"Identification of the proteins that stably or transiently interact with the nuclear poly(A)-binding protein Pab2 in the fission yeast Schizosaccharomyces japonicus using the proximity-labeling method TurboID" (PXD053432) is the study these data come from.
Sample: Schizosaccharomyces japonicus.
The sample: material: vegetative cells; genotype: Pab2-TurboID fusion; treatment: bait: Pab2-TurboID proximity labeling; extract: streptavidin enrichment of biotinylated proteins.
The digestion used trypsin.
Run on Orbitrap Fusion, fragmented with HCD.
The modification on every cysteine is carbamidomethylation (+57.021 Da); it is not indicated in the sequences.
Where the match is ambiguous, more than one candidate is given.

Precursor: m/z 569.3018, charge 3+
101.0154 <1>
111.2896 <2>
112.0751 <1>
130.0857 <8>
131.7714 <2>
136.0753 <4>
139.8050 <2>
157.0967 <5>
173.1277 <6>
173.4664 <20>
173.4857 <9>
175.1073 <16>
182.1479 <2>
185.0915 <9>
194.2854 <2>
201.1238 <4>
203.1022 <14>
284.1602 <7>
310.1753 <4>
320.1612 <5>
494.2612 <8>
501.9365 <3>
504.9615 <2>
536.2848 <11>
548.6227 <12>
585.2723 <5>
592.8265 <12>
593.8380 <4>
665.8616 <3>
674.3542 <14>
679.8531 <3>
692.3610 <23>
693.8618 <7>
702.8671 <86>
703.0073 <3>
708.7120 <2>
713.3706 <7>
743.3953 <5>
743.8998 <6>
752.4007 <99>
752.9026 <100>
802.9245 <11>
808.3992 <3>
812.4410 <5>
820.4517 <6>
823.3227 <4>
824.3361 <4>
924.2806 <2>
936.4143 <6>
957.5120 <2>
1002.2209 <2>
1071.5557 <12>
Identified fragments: 310.1753 [y2] | 494.2612 [y4] | 820.4517 [y7] | 957.5120 [y8] | 1071.5557 [y10] | 536.2848 [y10²⁺] | 592.8265 [y11²⁺] | 674.3542 [y12²⁺] | 702.8671 [y13²⁺] | 752.4007 [y14²⁺] | 501.9365 [y14³⁺] | 802.9245 [y15²⁺] | 203.1022 [b2] | 692.3610 [b7] | 130.0857 [y1-NH3] | 693.8618 [y13-H2O²⁺] | 743.3953 [y14-H2O²⁺] | 185.0915 [b2-H2O] | 284.1602 [b3-H2O] | 175.1073 [a2] | 157.0967 [internal VG] | 173.1277 [internal TV-CO] | 201.1238 [internal TV] | 320.1612 [internal VGY] | 136.0753 [imm. Y] | 743.8998 [y14-H2O²⁺ isotope] | 752.9026 [y14²⁺ isotope]
Shortlist:
* TTVGYIGGHKPTPSYK, probability 99%
Chemical formula: C78H120N20O23
Theoretical neutral mass: 1704.8835 Da
Bond coverage: 11 of 15
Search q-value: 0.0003
From protein: peptide-methionine (S)-S-oxide reductase (mxr1, B6JVK5)
Protein positions: 31-46
Organism: Schizosaccharomyces japonicus
Neutral mass: 1704.884 Da
Order taken from the database: K10-T12, P13-S14, Y15-K16